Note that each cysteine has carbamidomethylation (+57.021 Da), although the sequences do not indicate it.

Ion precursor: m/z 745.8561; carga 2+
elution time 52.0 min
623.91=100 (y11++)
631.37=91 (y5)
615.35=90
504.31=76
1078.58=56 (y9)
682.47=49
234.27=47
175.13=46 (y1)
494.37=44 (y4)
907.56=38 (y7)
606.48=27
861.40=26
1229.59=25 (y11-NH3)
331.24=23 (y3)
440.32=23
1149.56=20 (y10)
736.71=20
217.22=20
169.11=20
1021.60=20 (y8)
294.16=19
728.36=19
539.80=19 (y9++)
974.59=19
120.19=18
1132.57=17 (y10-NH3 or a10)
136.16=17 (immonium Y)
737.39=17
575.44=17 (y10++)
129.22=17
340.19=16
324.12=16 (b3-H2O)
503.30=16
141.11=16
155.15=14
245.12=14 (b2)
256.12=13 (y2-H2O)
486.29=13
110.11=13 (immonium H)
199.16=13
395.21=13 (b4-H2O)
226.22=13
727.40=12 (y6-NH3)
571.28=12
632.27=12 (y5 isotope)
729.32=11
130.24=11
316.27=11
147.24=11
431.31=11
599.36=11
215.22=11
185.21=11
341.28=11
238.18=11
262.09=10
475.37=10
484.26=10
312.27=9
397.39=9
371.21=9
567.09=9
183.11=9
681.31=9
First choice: EDPAGNYIHYGVR
Posterior probability: 99%
Molecular formula: C66H95N19O21
Precursor error: +1.8 ppm
Order not shown by the fragments: E1-D2, Y7-I8, G11-V12

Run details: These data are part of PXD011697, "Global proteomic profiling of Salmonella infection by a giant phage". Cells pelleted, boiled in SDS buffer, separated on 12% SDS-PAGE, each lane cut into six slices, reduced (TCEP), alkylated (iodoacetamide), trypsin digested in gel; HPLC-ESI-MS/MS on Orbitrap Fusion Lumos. Sample conditions: organism: Salmonella enterica serovar Typhimurium; material: cells; medium: M9CA medium with glucose. Protease: trypsin. Measurements were performed with Orbitrap Fusion Lumos as the instrument. Low-resolution MS/MS; allow 0.5 m/z on fragment masses.